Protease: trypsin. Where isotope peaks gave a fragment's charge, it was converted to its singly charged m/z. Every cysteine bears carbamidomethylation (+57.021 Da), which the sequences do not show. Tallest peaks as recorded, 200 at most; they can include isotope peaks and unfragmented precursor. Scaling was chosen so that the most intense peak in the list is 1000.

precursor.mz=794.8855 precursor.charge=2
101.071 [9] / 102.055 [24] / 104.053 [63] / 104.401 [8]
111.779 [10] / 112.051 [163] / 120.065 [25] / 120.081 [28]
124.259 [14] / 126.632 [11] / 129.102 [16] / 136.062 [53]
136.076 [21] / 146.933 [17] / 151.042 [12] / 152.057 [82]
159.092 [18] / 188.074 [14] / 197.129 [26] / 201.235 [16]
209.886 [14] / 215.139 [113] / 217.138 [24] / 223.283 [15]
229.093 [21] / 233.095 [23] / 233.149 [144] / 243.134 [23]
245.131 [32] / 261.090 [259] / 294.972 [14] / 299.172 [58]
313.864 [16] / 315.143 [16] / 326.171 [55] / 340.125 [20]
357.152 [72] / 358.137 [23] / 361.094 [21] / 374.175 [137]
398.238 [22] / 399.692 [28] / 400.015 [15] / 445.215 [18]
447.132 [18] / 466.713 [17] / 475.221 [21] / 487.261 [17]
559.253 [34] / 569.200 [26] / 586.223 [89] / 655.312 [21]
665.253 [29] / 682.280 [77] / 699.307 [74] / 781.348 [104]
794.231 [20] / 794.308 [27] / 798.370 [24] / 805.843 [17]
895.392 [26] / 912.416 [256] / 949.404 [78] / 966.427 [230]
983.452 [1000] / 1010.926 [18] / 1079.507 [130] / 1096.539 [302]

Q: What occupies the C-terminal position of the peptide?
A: Threonine, T.

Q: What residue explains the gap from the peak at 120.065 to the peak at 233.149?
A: The gap equals 113.084 and corresponds to leucine or isoleucine (L/I), which has a residue mass of 113.084.

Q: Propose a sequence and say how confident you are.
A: NNQNDIVNAIMELT (99%)

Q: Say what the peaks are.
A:
m/z 120.07: y1+ +T
m/z 233.15: y2+ +L
m/z 229.09: b2+ +NN
m/z 357.15: b3+ +Q
m/z 586.22: b5+ +ND
m/z 699.31: b6+ +I
m/z 798.37: b7+ +V
m/z 912.42: b8+ +N
m/z 983.45: b9+ +A
m/z 1096.54: b10+ +I
m/z 102.06: y1-H2O+
m/z 215.14: y2-H2O+
m/z 475.22: y4-H2O+
m/z 340.13: b3-NH3+
m/z 569.20: b5-NH3+
m/z 682.28: b6-NH3+
m/z 781.35: b7-NH3+
m/z 895.39: b8-NH3+
m/z 966.43: b9-NH3+
m/z 1079.51: b10-NH3+
m/z 217.14: int. IM-CO
m/z 233.10: int. ME-CO
m/z 243.13: int. EL
m/z 245.13: int. IM
m/z 261.09: int. ME
m/z 299.17: int. NAI
m/z 358.14: int. QND
m/z 374.18: int. IME
m/z 398.24: int. IVNA
m/z 445.22: int. AIME
m/z 487.26: int. IMEL
m/z 101.07: imm(Q)
m/z 104.05: imm(M)

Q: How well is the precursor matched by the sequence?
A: The theoretical m/z is 794.8854, which gives an error of +0.1 ppm.

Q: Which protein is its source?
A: NAC-A/B domain-containing protein (A0A913XP15), residues 194 to 207.

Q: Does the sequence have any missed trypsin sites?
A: It has none.